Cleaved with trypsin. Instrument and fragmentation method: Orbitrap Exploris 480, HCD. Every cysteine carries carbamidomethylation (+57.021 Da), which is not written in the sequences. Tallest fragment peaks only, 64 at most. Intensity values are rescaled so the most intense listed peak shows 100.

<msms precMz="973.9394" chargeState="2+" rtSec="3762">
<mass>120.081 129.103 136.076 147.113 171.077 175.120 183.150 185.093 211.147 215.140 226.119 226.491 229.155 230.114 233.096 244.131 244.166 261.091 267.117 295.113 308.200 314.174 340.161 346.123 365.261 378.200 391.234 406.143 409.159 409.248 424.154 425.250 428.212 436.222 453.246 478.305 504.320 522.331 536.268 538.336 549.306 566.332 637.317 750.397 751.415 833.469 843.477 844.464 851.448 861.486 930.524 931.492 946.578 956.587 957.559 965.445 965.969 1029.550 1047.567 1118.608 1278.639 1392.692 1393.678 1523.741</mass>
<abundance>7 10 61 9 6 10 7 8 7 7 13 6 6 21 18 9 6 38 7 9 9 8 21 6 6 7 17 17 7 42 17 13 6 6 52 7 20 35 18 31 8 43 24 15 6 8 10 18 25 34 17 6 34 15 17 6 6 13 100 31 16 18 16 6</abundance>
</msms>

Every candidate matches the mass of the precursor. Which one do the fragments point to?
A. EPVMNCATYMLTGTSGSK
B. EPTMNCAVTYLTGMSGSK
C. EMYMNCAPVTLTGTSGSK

Best fit: C

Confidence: 99%
Marked peaks: 147.113 y1, 378.200 y4, 536.268 y6, 637.317 y7, 750.397 y8, 851.448 y9, 1047.567 y11, 1118.608 y12, 1278.639 y13, 1392.692 y14, 1523.741 y15, 261.091 b2, 424.154 b3, 129.103 y1-H2O, 1029.550 y11-H2O, 406.143 b3-H2O, 233.096 a2, 136.076 Imm-Y